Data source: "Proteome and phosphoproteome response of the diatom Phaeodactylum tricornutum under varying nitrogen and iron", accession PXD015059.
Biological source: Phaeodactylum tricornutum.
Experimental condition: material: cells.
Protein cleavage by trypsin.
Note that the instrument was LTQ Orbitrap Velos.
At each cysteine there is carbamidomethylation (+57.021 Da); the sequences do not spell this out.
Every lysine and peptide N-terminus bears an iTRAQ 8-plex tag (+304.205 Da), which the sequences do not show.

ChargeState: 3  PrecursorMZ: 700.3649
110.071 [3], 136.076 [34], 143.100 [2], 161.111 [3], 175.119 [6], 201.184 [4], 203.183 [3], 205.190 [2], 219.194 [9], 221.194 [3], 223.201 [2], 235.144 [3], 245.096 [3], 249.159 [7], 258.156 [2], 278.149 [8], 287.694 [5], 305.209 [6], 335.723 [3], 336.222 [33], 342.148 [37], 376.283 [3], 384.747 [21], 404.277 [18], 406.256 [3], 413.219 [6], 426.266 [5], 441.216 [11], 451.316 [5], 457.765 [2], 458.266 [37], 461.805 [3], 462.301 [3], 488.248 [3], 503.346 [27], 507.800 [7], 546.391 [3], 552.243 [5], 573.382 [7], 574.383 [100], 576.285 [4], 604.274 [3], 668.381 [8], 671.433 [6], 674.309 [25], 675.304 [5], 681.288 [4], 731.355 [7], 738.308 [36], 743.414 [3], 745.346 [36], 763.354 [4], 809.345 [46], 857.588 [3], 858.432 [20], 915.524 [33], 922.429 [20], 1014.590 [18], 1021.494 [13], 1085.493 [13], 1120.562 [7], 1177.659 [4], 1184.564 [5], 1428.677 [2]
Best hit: VVAPPM[+15.9949]VYIAGEEM[+15.9949]TR
Estimated confidence: firm
Not ruled out: none close
Calculated mass: 2098.0746 Da
Precursor error: -0.8 ppm
Backbone bonds with an ion: 12 of 15
Organism: Phaeodactylum tricornutum
Measured neutral mass: 2098.073 Da
Order not shown by the fragments: P5-M6, E13-T15
Peaks accounted for: [(175.119, "y1"), (552.243, "y4"), (681.288, "y5"), (738.308, "y6"), (809.345, "y7"), (922.429, "y8"), (1085.493, "y9"), (1184.564, "y10"), (763.354, "y13^2"), (404.277, "b1"), (503.346, "b2"), (574.383, "b3"), (671.433, "b4"), (915.524, "b6"), (1014.590, "b7"), (1177.659, "b8"), (258.156, "y2-H2O"), (488.248, "y4-CH4SO"), (674.309, "y6-CH4SO"), (745.346, "y7-CH4SO"), (858.432, "y8-CH4SO"), (1021.494, "y9-CH4SO"), (1120.562, "y10-CH4SO"), (731.355, "y13-CH4SO^2"), (376.283, "a1"), (546.391, "a3"), (245.096, "int. PM[+15.9949]"), (342.148, "int. PPM[+15.9949]"), (441.216, "int. PPM[+15.9949]V"), (136.076, "immonium Y")]